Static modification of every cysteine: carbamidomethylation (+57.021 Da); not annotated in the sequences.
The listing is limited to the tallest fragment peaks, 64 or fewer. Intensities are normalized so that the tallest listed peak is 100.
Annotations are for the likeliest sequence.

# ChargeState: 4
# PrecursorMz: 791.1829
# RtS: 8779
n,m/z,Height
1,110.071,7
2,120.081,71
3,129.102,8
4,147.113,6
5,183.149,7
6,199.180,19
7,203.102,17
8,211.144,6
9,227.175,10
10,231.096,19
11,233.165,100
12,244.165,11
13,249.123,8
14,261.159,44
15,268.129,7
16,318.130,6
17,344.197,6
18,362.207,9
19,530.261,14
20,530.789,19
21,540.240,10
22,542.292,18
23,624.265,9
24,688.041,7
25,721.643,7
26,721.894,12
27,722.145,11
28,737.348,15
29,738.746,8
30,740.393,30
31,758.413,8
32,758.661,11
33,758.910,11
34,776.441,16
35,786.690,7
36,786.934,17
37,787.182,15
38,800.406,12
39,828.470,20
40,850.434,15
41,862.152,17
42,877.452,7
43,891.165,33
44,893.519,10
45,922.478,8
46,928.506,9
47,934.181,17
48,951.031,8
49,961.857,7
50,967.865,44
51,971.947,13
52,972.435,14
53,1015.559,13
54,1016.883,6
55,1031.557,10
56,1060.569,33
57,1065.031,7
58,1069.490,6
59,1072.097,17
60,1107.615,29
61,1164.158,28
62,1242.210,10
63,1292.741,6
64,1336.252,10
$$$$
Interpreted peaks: 110.07 Imm-H, 120.08 Imm-F, 129.10 y1-H2O+, 147.11 y1+, 199.18 int. IL-CO, 203.10 int. TE-CO, 227.18 int. IL, 231.10 int. TE, 233.17 a2+, 244.17 y2+, 249.12 int. FT, 261.16 b2+, 318.13 int. TES, 344.20 b3-H2O+, 362.21 b3+, 542.29 y5+, 738.75 y20+++, 740.39 y7+, 776.44 y21+++, 786.69 parent-H2O++++, 786.93 parent-NH3++++, 787.18 parent-NH3++++ M+1, 828.47 y23+++, 862.15 y24+++, 877.45 y8+, 891.17 y25+++, 893.52 y16++, 934.18 y26+++, 951.03 y17++, 967.87 y27+++, 1015.56 y18++, 1016.88 y28+++, 1072.10 y19++, 1107.62 y20++, 1164.16 y21++, 1242.21 y23++, 1336.25 y25++
Call: LFTESTGVLALEDKELGRVILHPTPNSPK 99%
Modifications: none
Formula: C142H233N37O44
Intensity explained: 71%
Bond coverage: 17 of 28
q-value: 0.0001
Protein match: Calcium-dependent secretion activator 1 (CADPS, Q9ULU8)
Location: 462-490
Species: Homo sapiens
Measured neutral mass: 3160.702 Da

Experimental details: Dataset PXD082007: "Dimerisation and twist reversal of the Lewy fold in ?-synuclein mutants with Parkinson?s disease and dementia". Origin (species): Homo sapiens. Experimental condition: material: brain; extract: sarkosyl-insoluble fraction; method: label-free LC-MS/MS, Q Exactive Plus. Proteins were cut into peptides with trypsin. Ion dissociation was performed by HCD.